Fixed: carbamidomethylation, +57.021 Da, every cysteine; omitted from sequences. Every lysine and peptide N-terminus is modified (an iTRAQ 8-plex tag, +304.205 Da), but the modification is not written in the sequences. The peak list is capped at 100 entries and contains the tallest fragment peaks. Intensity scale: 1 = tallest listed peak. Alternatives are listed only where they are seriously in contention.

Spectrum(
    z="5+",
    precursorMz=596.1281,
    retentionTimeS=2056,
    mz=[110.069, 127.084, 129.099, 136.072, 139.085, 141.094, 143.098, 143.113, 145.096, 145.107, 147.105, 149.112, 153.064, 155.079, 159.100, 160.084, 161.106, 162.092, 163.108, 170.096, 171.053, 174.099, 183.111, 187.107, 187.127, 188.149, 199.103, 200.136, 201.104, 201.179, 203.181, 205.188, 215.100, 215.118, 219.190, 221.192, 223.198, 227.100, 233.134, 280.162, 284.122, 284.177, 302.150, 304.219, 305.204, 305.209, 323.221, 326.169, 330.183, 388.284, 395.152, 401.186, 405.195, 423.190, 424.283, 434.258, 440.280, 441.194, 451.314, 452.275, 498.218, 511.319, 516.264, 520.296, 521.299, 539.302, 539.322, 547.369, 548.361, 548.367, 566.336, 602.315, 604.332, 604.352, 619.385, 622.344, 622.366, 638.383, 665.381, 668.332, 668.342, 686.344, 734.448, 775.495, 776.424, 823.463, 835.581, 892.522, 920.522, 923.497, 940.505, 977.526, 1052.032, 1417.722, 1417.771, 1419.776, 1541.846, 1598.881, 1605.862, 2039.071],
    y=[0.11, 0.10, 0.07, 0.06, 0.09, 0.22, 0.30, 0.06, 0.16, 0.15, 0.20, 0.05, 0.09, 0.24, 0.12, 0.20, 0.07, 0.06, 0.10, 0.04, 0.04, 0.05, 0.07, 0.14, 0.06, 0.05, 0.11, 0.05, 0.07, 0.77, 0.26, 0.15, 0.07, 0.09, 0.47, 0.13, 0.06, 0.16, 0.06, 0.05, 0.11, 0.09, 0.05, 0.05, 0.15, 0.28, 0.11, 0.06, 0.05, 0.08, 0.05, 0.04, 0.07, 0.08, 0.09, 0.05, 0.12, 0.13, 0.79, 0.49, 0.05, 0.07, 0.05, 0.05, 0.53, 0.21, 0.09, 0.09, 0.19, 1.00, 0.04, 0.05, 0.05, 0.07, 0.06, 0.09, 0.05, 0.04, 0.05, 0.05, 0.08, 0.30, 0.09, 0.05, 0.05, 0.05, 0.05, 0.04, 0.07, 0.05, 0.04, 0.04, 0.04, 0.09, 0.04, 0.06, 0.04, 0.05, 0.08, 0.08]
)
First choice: FSM(+15.99)PGFKGEGPEVDVNLPK
Probability: 99%
Chemical formula: C114[13C]21H214N31[15N]3O38S
Calculated monoisotopic mass: 2975.6195 Da
Mass error: -5.1 ppm
Share of listed intensity explained: 37%
Bonds covered: 9 of 18
Protein match: AHNAK nucleoprotein (Ahnak, E9Q616)
Precursor neutral mass: 2975.604 Da
Order taken from the database: P4-K7, G8-E9, G10-D14, N16-L17
Peaks accounted for: y2 at 548.367; y1 at 451.314; b2-H2O at 521.299; b1 at 452.275; b3 at 686.344; cleaved tag at 305.209; b2 at 539.302; internal PEVD at 441.194; internal EGP at 284.122; internal PGFK at 734.448; b3-CH4SO at 622.344; a1 at 424.283; b9 at 1605.862; b3-H2O at 668.342; a2 at 511.319; b7 at 1419.776; internal PEV at 326.169; y4 at 775.495; internal PGF at 302.150; b5-CH4SO at 776.424; b14++ at 1052.032; b9-CH4SO at 1541.846

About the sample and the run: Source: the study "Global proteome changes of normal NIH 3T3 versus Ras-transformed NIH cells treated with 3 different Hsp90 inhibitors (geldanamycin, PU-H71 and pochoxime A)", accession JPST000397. Organism of origin: Mus musculus. The sample: material: cultured fibroblast cells; time: 24 h treatment; medium: DMEM with 10% fetal bovine serum; mixed in run: normal NIH-3T3 and Ras-transformed NIH-3T3 cells treated with vehicle (DMSO), geldanamycin, PU-H71 or pochoxime A. The proteins were cleaved with trypsin. Measurements were performed with TripleTOF 5600 as the instrument.